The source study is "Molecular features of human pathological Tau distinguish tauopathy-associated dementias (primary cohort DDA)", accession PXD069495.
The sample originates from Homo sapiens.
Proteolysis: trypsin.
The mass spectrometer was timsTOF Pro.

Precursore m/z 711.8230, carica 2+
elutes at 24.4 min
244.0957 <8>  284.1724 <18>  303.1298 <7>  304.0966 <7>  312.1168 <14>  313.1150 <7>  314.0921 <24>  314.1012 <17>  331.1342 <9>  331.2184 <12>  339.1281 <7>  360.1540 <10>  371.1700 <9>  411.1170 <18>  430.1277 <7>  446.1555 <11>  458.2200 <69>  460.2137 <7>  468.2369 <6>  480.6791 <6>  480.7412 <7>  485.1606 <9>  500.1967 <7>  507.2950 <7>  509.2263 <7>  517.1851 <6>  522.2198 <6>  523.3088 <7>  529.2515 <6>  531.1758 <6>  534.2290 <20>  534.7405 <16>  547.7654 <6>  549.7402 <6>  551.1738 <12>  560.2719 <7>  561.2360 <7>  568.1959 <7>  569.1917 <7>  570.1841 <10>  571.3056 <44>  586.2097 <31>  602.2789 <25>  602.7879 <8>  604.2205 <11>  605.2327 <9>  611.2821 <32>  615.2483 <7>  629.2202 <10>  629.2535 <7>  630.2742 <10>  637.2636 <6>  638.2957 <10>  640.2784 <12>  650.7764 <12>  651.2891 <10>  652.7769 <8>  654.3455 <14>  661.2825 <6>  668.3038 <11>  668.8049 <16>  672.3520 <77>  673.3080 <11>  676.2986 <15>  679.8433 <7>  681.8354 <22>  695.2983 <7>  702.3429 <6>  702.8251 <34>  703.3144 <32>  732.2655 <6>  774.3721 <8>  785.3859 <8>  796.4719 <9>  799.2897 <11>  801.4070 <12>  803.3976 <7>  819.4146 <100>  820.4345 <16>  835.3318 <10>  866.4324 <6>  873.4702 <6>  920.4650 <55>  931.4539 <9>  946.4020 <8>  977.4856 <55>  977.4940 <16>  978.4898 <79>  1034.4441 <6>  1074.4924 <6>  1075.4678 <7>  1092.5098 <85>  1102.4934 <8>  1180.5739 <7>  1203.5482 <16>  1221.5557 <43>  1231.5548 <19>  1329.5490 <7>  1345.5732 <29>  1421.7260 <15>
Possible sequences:
1) SNEDGTFTIC[Propionamide]HK [very high, 99%]
Molecular formula: C59H91N17O22S
Calculated monoisotopic mass: 1421.6245 Da
Mass error: +4.9 ppm
Share of listed intensity explained: 52%
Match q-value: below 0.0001
Residues whose order the peaks leave open: H11-K12
Fragment ions: 284.1724 (y2), 303.1298 (a3), 313.1150 (b3-H2O), 314.1012 (b3-NH3), 446.1555 (b4), 458.2200 (y3), 480.7412 (y8-NH3^2), 485.1606 (b5-H2O), 571.3056 (y4), 586.2097 (b6-H2O), 602.2789 (y10-H2O^2), 604.2205 (b6), 611.2821 (y10^2), 654.3455 (y5-H2O), 668.3038 (y11^2), 668.8049 (y11^2 iso1), 672.3520 (y5), 702.8251 (p-H2O^2), 703.3144 (p-NH3^2), 801.4070 (y6-H2O), 819.4146 (y6), 920.4650 (y7), 977.4856 (y8), 1074.4924 (y9-H2O), 1092.5098 (y9), 1203.5482 (y10-H2O), 1221.5557 (y10)